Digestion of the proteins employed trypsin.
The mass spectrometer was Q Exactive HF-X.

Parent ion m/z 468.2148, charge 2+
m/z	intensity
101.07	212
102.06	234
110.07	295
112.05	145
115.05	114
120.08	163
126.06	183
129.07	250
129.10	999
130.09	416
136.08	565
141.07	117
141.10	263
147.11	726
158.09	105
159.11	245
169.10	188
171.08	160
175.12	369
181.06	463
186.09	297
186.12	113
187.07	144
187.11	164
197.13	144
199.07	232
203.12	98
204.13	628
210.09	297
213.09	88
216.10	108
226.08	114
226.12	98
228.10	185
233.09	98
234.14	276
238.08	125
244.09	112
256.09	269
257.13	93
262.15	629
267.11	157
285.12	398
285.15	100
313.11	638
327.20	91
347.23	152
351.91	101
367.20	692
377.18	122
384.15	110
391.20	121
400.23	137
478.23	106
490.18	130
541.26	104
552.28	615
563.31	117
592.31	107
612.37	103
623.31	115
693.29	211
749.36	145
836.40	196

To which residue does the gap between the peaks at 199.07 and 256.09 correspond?
Here the gap is 57.02, a match for glycine (G) with its residue mass of 57.02.

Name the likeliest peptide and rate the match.
[-17.0265]-QSGGAGQYGK, probability 0.99

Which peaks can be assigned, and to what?
101.07 immonium Q, 115.05 internal GG, 129.07 internal GA, 129.10 y1-H2O, 130.09 y1-NH3, 136.08 immonium Y, 147.11 y1, 158.09 internal GQ-CO, 171.08 a2, 181.06 b2-H2O, 186.09 internal GQ, 186.12 y2-H2O, 187.11 y2-NH3, 199.07 b2, 204.13 y2, 228.10 a3, 238.08 b3-H2O, 256.09 b3, 257.13 internal AGQ, 285.12 a4, 313.11 b4, 367.20 y3, 384.15 b5, 478.23 y4-NH3, 552.28 y5, 623.31 y6

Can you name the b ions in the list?
b2, b3, b4 and b5.

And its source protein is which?
Elongation factor G, mitochondrial (GFM1, Q96RP9), residues 542 to 551.